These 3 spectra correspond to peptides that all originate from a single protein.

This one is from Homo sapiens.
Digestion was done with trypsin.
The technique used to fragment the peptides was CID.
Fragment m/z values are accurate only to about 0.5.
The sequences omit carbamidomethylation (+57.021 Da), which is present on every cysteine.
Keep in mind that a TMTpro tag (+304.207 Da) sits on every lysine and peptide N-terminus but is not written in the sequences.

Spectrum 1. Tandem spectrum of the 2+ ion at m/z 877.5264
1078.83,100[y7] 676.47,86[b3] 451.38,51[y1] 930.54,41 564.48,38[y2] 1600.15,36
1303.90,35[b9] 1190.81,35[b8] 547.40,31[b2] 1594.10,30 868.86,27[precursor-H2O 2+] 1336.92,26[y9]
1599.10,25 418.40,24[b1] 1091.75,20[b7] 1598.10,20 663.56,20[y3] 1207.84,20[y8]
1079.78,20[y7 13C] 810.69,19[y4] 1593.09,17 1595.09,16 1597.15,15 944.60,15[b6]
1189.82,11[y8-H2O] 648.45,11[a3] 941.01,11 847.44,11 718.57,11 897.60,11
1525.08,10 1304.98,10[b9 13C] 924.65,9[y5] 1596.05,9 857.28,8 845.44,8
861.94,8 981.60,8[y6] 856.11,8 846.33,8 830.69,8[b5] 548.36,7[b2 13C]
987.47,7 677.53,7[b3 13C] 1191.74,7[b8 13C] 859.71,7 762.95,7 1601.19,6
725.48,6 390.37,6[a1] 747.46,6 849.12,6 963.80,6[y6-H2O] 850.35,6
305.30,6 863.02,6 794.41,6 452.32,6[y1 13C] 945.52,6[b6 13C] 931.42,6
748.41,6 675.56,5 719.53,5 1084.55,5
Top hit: LEEPGNFVLK
Reliability: 0.99

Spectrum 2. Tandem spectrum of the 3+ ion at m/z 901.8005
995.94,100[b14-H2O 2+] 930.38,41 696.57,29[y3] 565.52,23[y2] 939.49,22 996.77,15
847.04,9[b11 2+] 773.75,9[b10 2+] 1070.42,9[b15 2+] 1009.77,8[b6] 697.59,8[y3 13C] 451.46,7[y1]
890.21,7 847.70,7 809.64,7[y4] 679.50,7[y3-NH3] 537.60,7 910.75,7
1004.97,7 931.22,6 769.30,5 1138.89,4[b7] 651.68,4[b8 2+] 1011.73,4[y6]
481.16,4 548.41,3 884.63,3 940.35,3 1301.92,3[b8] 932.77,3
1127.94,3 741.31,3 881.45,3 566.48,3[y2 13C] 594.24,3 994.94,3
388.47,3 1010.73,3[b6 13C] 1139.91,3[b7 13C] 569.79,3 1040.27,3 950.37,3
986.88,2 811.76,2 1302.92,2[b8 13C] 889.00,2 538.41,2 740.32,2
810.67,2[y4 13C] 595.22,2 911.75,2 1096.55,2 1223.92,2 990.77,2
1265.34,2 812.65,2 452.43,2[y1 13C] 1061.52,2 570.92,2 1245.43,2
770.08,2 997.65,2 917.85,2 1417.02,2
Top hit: YSQQVVEYDEFTTLMNK
Reliability: 0.99

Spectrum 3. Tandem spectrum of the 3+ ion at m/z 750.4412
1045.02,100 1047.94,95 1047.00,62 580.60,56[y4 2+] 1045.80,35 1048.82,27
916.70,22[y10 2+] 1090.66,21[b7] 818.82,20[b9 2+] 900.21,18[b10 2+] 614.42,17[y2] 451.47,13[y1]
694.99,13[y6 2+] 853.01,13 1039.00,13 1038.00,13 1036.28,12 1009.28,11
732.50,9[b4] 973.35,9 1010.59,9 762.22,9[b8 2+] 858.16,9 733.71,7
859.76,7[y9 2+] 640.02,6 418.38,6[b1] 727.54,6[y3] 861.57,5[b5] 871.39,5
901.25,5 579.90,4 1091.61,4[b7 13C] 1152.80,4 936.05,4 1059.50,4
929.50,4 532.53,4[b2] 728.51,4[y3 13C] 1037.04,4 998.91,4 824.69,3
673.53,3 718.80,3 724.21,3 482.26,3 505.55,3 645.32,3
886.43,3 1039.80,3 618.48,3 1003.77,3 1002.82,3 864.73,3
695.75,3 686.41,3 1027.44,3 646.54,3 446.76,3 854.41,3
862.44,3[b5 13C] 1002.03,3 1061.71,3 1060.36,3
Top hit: LNAEENDKLYK
Reliability: 0.99

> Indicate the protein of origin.
Nesprin-2 (SYNE2, Q8WXH0).